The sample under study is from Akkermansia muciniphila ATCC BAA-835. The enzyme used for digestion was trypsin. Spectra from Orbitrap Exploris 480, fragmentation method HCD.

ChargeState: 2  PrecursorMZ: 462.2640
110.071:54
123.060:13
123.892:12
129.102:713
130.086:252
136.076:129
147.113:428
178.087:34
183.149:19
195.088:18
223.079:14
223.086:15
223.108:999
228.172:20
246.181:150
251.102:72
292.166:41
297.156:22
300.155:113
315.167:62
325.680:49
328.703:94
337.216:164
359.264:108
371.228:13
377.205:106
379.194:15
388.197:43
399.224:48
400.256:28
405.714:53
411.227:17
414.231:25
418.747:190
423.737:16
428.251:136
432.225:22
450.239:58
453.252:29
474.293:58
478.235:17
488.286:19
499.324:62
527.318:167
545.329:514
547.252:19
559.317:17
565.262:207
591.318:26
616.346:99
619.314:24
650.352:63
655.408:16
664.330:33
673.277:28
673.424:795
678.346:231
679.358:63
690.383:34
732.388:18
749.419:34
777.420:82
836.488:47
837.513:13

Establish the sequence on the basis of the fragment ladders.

The precursor m/z of 462.2640 at charge 2+ translates to a neutral mass of 922.513 Da.

The y series is read from the C-terminus and starts from water plus a proton (19.018):
y1 147.113: +128.095 = K
y2 246.181: +99.068 = V
y3 359.264: +113.083 = L/I
y4 474.293: +115.029 = D
y5 545.329: +71.036 = A
y6 673.424: +128.095 = K
y7 836.488: +163.064 = Y
Last y ion to MH+: 87.03 = S

In the b series, reading runs from the N-terminus and begins at a proton (1.007):
b2 251.102: +250.095 = possibly C + F, or S + Y
b3 379.194: +128.092 = K
b4 450.239: +71.045 = A
b5 565.262: +115.023 = D
b6 678.346: +113.084 = L/I
b7 777.420: +99.074 = V
Final b -> MH+ less water: 128.09 = K

The peptide matched here is SYKADIVK; its mass is calculated as 922.512 Da. The ladders do not distinguish L from I.

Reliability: 99%
Peak identities:
129.102	y1-H2O
130.086	y1-NH3
136.076	imm Y
147.113	y1
223.108	a2
228.172	y2-H2O
246.181	y2
251.102	b2
292.166	int(YK)
300.155	int(ADI)
315.167	int(KAD)
328.703	y6-NH3++
337.216	y6++
359.264	y3
379.194	b3
399.224	int(ADIV)
418.747	y7++
428.251	int(KADI)
432.225	b4-H2O
450.239	b4
474.293	y4
527.318	y5-H2O
545.329	y5
547.252	b5-H2O
565.262	b5
650.352	a6
655.408	y6-H2O
673.424	y6
678.346	b6
749.419	a7
777.420	b7
836.488	y7